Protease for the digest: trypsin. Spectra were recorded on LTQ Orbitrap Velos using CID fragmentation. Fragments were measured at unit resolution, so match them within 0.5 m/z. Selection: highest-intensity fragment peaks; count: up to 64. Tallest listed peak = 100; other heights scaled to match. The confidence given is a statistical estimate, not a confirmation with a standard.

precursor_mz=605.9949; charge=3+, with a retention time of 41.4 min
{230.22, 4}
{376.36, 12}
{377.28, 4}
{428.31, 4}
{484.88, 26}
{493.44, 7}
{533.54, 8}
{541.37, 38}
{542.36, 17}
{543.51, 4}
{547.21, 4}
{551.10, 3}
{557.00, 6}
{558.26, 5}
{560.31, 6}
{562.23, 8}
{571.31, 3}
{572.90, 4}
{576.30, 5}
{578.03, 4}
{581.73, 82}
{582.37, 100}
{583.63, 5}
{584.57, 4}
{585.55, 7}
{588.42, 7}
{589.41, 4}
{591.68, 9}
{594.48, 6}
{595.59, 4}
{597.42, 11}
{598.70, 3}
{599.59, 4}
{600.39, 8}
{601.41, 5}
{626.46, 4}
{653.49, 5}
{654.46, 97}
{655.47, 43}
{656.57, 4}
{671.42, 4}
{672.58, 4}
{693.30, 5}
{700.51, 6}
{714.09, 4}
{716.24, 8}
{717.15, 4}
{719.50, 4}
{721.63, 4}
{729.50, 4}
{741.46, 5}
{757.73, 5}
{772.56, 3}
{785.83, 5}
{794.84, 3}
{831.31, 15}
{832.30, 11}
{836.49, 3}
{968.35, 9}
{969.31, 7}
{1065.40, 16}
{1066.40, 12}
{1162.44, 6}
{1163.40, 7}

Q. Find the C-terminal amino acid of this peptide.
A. It is arginine (R).

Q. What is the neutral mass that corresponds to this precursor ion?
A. 1814.963 Da, calculated as (m/z − 1.00728) × 3.

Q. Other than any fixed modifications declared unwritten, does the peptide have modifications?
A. Yes. To report: a TMT 6/10/11-plex tag on the N-terminus and N-ethylmaleimide on C10.

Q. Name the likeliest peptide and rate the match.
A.
* [TMT6plex]-VVIIPPHDDC[Nethylmaleimide]TPR 0.99

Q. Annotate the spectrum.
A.
b5(2+): 376.36
b2: 428.31
y7(2+): 484.88
b7(2+): 493.44
b3: 541.37
b3+i: 542.36
y9(2+): 581.73
a4: 626.46
b4: 654.46
b4+i: 655.47
y5: 716.24
y5+i: 717.15
y6: 831.31
y6+i: 832.30
y7: 968.35
y8: 1065.40
y8+i: 1066.40
y9: 1162.44

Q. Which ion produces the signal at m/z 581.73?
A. The peak at m/z 581.73 comes from y9(2+), that is, the last 9 residues (PPHDDCTPR), charge 2+.

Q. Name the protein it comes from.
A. Signal-induced proliferation-associated 1-like protein 1 (Sipa1l1, Q8C0T5), residues 1022 to 1034.

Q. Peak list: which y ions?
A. y5, y6, y7, y8 and y9.